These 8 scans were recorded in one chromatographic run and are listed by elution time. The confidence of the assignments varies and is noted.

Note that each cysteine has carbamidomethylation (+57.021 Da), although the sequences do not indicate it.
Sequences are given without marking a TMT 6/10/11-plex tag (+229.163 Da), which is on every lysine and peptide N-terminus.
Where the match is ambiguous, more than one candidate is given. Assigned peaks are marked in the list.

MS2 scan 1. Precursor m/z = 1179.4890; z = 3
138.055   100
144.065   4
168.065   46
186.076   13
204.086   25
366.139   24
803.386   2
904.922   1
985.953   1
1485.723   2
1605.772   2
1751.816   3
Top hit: no confident match

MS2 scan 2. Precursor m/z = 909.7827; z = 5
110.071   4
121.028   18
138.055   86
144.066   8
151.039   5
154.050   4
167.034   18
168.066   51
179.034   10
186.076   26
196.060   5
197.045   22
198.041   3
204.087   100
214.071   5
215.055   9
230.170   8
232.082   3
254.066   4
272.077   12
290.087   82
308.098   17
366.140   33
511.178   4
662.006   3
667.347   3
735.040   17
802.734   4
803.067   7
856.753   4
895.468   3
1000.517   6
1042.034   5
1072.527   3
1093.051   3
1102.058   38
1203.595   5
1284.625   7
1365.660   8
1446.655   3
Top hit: none found

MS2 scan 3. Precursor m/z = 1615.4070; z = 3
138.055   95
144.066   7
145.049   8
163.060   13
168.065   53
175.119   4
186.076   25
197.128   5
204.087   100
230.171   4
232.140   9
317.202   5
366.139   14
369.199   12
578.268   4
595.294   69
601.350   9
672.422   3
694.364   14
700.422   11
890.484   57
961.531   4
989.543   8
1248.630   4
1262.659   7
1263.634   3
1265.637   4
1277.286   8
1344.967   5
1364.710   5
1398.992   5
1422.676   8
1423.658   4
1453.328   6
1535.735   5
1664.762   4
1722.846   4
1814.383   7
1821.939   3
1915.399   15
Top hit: unknown

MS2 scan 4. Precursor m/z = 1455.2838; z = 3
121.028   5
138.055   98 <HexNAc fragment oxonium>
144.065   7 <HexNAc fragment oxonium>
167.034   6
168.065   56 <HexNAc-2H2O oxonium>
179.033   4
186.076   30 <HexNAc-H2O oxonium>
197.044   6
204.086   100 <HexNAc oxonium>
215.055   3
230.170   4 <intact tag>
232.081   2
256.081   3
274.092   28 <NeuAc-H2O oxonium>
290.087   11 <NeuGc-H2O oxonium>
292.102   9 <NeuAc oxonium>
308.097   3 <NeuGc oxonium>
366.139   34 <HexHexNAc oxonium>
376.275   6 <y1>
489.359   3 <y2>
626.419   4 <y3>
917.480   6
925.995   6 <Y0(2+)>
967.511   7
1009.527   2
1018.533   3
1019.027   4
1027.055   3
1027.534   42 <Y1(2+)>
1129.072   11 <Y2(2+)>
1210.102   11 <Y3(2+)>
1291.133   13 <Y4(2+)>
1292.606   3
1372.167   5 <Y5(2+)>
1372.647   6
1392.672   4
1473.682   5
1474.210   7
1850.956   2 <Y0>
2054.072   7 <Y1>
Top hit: NENFN(HexNAc4Hex5NeuAc2NeuGc1)FTEHLK selected as M+1
Probability: 90%
Intensity explained: 86%
Residues the ladder does not order: N1-E8

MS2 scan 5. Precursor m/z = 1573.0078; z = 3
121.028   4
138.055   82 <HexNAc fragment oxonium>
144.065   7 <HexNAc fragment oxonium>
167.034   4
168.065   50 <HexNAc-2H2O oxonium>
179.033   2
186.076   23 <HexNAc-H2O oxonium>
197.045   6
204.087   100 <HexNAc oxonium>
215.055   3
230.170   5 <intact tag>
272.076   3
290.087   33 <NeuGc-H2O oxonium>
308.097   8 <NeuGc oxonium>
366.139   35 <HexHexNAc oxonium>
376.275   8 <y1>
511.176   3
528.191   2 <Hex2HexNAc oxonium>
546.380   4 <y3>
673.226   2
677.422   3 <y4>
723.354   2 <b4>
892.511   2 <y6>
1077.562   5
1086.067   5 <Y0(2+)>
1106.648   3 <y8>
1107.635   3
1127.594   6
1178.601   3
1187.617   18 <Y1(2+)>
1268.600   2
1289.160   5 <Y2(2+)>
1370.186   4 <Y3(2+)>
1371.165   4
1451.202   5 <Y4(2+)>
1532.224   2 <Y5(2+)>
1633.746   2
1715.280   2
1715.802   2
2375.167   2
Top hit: SNYELN(HexNAc4Hex5NeuGc3)DTLSQMGIK selected as M+2
Probability: 90%
Intensity explained: 87%
Residues the ladder does not order: S1-E4, L5-D7, T8-L9, S10-Q11, G13-I14

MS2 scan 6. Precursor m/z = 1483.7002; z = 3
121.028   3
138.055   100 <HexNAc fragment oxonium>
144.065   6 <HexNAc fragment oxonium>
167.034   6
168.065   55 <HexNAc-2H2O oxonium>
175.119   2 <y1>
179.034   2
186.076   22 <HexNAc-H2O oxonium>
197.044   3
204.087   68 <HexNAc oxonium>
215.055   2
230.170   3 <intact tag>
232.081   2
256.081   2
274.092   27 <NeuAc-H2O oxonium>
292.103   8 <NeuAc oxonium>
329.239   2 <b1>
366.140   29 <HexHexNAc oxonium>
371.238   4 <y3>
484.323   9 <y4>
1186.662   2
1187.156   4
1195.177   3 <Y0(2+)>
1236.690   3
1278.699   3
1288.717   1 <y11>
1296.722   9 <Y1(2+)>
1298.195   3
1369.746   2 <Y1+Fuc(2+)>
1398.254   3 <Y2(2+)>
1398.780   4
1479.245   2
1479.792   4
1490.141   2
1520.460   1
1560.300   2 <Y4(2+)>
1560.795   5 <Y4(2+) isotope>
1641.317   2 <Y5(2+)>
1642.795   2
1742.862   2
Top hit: VTN(HexNAc4Hex5Fuc1NeuAc1)ETLTLTFTVLQDIPVR
Probability: 90%
Intensity explained: 87%
Residues the ladder does not order: T2-L8, T9-D15, P17-V18

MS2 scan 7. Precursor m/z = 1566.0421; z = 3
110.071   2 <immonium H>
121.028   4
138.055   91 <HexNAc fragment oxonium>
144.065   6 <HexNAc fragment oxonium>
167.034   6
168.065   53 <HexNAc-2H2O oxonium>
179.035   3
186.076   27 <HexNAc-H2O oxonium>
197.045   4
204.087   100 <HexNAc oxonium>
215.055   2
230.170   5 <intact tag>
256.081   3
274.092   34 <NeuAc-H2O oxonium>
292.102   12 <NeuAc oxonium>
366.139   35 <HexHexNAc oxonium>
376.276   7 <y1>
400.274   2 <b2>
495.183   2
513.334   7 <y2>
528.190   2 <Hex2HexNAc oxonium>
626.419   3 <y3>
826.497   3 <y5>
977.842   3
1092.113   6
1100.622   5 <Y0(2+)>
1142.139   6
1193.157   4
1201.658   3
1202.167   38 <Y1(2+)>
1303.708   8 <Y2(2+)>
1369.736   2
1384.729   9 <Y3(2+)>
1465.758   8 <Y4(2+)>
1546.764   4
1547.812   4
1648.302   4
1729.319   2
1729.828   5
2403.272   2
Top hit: GLGFN(HexNAc4Hex5NeuAc3)LTELAEAEIHK
Probability: 90%
Intensity explained: 87%
Residues the ladder does not order: G1-L2, G3-E11, A12-E13

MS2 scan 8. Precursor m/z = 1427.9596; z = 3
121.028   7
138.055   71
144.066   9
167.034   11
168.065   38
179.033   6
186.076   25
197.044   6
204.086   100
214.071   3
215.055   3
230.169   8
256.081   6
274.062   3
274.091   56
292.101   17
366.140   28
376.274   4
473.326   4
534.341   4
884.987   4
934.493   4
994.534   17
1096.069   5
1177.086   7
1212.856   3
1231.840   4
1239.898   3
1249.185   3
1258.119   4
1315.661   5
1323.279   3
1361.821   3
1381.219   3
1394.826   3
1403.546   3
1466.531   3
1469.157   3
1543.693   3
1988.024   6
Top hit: unknown

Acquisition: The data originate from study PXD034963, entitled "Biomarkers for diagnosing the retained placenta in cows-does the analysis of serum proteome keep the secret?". The specimen is from Bos taurus. The sample: material: serum; time: 12-24 h after calving; mixed groups: retained placenta and physiologic puerperium samples plus pooled internal standard. The protease here was trypsin. The instrument used was Q Exactive.